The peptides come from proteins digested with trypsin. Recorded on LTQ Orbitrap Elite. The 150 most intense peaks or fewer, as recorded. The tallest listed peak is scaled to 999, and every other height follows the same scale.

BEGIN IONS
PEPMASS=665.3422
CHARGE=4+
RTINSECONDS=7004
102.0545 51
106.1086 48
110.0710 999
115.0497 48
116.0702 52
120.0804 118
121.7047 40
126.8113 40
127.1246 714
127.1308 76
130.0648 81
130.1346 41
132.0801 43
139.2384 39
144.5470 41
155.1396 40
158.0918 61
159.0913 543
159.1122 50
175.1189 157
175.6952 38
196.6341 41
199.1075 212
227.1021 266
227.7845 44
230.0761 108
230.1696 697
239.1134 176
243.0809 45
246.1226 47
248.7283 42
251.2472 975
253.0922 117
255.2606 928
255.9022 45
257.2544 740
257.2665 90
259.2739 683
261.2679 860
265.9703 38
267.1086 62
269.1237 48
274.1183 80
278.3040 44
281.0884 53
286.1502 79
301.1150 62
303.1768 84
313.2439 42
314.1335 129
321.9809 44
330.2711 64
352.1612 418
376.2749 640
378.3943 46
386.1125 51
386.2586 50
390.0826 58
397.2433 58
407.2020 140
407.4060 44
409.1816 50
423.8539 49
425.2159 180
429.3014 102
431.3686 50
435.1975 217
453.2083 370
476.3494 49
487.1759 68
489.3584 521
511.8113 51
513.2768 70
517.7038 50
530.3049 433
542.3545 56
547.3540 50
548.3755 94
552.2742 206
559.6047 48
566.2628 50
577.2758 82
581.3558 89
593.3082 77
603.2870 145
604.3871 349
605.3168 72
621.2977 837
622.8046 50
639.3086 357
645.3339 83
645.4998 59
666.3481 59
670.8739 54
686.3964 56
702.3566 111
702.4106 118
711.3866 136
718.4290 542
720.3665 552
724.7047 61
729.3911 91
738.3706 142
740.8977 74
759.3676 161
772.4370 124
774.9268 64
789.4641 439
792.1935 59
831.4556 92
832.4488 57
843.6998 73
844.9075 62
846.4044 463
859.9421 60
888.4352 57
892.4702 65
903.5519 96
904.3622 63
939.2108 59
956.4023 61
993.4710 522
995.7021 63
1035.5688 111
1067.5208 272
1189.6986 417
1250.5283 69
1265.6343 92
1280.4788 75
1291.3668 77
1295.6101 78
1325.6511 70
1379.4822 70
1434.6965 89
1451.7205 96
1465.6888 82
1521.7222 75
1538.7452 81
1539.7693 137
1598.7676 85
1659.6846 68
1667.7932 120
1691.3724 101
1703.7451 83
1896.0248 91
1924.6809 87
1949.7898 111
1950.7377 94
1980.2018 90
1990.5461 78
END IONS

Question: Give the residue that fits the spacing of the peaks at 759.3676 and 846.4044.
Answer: A difference of 87.0368 is observed; it matches serine (S), residue mass 87.0320.

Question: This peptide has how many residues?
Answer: Length: 21 residues.

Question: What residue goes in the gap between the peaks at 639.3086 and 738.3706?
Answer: It works out to 99.0620, which fits valine (V) (residue mass 99.0684).

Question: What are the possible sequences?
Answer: {"VDHTVSVPESWAK[TMT6plex]FSNDNIQR": 0.99}

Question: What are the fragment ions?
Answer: 102.0545 is immonium E, 110.0710 is immonium H, 120.0804 is immonium F, 127.1246 is reporter, 127.1308 is reporter, 130.1346 is reporter, 158.0918 is y1-NH3, 159.0913 is immonium W, 175.1189 is y1, 230.1696 is whole tag, 286.1502 is y2-NH3, 303.1768 is y2, 314.1335 is internal PES, 352.1612 is b3, 425.2159 is a4, 435.1975 is b4-H2O, 453.2083 is b4, 513.2768 is y4-NH3, 530.3049 is y4, 552.2742 is b5, 621.2977 is b6-H2O, 639.3086 is b6, 645.3339 is y5, 702.4106 is internal SWAK[TMT6plex], 711.3866 is y10²⁺, 720.3665 is b7-H2O, 738.3706 is b7, 759.3676 is y6, 846.4044 is y7, 993.4710 is y8

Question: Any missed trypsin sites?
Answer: 1 found, after K13.

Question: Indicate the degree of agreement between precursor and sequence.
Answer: Using the theoretical m/z of 665.3423, one obtains an error of -0.1 ppm.

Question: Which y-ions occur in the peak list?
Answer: y1, y2, y4, y5, y6, y7, y8 and y10.